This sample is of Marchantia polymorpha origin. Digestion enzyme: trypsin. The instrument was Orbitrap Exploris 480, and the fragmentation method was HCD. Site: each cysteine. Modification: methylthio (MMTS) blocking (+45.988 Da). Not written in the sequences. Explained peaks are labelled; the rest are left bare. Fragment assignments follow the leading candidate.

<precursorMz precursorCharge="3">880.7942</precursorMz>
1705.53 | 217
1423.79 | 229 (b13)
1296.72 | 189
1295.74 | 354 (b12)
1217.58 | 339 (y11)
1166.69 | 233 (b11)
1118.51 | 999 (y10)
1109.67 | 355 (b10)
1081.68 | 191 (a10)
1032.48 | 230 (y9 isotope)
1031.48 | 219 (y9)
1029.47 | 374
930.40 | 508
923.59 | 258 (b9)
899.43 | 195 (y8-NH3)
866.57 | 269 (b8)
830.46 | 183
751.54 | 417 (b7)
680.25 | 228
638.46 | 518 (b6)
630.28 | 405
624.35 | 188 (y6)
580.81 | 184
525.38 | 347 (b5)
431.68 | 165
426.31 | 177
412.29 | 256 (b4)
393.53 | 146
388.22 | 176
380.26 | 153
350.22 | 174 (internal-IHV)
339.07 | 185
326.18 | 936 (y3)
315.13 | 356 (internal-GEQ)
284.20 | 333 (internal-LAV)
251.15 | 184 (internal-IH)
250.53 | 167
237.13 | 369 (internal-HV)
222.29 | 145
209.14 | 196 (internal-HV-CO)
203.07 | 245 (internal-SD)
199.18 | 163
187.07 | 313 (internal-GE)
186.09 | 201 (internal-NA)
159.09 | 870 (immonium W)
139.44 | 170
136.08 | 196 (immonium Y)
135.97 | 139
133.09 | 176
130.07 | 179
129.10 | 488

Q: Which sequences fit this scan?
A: KLAVIILDGWGEQVSDEYNAIHVA
Probability: 99%
Other candidates: none